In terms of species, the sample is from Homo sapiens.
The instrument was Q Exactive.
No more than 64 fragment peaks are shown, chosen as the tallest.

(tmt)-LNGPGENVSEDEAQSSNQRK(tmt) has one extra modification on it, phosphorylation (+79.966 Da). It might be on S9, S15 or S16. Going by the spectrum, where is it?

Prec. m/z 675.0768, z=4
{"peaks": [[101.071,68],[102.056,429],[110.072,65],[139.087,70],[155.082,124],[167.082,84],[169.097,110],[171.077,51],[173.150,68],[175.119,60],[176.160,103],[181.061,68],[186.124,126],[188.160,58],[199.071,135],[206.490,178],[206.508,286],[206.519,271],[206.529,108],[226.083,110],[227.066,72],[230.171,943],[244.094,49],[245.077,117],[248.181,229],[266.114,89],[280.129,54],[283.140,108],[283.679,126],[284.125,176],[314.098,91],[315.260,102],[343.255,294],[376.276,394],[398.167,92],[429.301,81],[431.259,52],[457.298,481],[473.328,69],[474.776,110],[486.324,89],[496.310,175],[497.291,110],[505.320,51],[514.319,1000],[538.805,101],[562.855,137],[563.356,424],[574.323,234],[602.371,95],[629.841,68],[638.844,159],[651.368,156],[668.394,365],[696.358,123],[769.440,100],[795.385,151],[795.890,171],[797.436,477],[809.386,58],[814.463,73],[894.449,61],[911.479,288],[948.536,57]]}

Supporting ion data: y8^2 at 574.323, y9^2 at 638.844 and y10^2 at 696.358. Fit: S9, not S15. The assignment to S9 agrees with y8^2 at 574.323, y9^2 at 638.844 and y10^2 at 696.358, while the assignment to S16 does not. So it is S9: (tmt)-LNGPGENVS(ph)EDEAQSSNQRK(tmt).

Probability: 99%
Matched peaks: 101.071 is imm(Q), 102.056 is imm(E), 155.082 is internal GP, 226.083 is internal EN-H2O, 227.066 is internal ED-H2O, 230.171 is whole tag, 244.094 is internal EN, 245.077 is internal ED, 266.114 is internal PGE-H2O, 284.125 is internal PGE, 315.260 is a1, 343.255 is b1, 376.276 is y1, 398.167 is internal PGEN, 429.301 is a2, 431.259 is y5^2, 457.298 is b2, 474.776 is y6^2, 486.324 is a3, 496.310 is b3-H2O, 497.291 is b3-NH3, 514.319 is b3, 538.805 is y7^2, 574.323 is y8^2, 629.841 is y9-H2O^2, 638.844 is y9^2, 651.368 is b5-NH3, 668.394 is b5, 696.358 is y10^2, 769.440 is a6, 795.385 is y12-H3PO4^2, 795.890 is y12-H3PO4^2 isotope, 797.436 is b6, 894.449 is b7-NH3, 911.479 is b7, 948.536 is y6